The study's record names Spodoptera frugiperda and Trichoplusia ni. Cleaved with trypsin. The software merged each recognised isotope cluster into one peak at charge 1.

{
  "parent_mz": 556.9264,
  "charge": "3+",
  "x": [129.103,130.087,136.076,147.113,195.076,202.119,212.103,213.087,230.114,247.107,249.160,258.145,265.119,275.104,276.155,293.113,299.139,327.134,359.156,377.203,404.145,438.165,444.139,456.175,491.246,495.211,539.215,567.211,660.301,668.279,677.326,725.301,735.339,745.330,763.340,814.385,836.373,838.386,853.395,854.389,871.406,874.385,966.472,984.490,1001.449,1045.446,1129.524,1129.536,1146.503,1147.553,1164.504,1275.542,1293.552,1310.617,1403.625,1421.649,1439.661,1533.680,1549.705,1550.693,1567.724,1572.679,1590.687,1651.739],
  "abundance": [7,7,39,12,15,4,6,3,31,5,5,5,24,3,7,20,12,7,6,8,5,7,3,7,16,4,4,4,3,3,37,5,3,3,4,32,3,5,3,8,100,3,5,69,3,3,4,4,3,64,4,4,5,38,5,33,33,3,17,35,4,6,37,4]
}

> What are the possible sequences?
#1 TQEYYLGHWNTEK (0.99)

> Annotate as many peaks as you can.
129.103 is y(1)-H2O | 130.087 is y(1)-NH3 | 136.076 is Y immonium | 147.113 is y(1) | 202.119 is a(2) | 212.103 is b(2)-H2O | 213.087 is b(2)-NH3 | 230.114 is b(2) | 258.145 is y(2)-H2O | 265.119 is internal EY-CO | 275.104 is internal EY-H2O | 276.155 is y(2) | 293.113 is internal EY | 299.139 is internal YY-CO | 327.134 is internal YY | 359.156 is b(3) | 377.203 is y(3) | 438.165 is internal EYY-H2O | 456.175 is internal EYY | 491.246 is y(4) | 495.211 is internal GHWN | 660.301 is y(5)-NH3 | 677.326 is y(5) | 814.385 is y(6) | 853.395 is y(7)-H2O | 871.406 is y(7) | 966.472 is y(8)-H2O | 984.490 is y(8) | 1129.536 is y(9)-H2O | 1147.553 is y(9) | 1275.542 is b(10)-NH3 | 1310.617 is y(10) | 1421.649 is y(11)-H2O | 1439.661 is y(11) | 1549.705 is y(12)-H2O | 1550.693 is y(12)-NH3 | 1567.724 is y(12)